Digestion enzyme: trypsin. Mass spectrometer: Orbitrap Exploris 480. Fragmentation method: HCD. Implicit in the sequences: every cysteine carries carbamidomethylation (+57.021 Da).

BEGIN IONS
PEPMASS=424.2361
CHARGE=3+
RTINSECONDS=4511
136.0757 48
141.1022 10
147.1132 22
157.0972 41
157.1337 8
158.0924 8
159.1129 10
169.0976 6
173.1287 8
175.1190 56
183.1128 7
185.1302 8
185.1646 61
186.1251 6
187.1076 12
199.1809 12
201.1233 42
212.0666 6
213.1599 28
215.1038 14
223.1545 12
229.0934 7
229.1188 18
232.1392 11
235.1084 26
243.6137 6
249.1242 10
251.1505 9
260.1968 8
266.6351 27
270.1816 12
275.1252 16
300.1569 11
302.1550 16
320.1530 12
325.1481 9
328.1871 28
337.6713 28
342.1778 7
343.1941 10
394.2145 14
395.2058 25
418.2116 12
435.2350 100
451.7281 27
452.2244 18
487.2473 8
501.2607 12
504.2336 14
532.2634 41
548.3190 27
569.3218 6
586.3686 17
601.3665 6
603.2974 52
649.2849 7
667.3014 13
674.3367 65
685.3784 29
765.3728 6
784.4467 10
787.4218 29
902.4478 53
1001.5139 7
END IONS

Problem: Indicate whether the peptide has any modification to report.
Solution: No, nothing to report.

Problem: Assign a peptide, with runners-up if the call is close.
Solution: GVLVDLAAHYGR (confidence 99%)

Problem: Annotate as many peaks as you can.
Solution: 136.08 (Imm-Y), 157.10 (b2), 157.13 (int. LA-CO), 158.09 (y1-NH3), 175.12 (y1), 185.13 (int. LA), 185.16 (int. VL-CO), 187.11 (int. VD-CO), 201.12 (int. DL-CO), 213.16 (int. VL), 215.10 (int. VD), 229.12 (int. DL), 232.14 (y2), 266.64 (y4 2+), 270.18 (b3), 300.16 (int. DLA), 302.16 (y5 2+), 328.19 (int. LVD), 337.67 (y6 2+), 394.21 (y7 2+), 395.21 (y3), 451.73 (y8 2+), 501.26 (y9 2+), 532.26 (y4), 603.30 (y5), 674.34 (y6), 787.42 (y7), 902.45 (y8), 1001.51 (y9)

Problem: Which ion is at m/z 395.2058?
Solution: m/z 395.2058, ion y3, the last 3 residues (YGR), charge 1+.

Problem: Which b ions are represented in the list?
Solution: b2 and b3.

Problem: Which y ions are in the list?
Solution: y1, y2, y3, y4, y5, y6, y7, y8 and y9.

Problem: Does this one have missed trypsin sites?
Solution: Zero missed sites.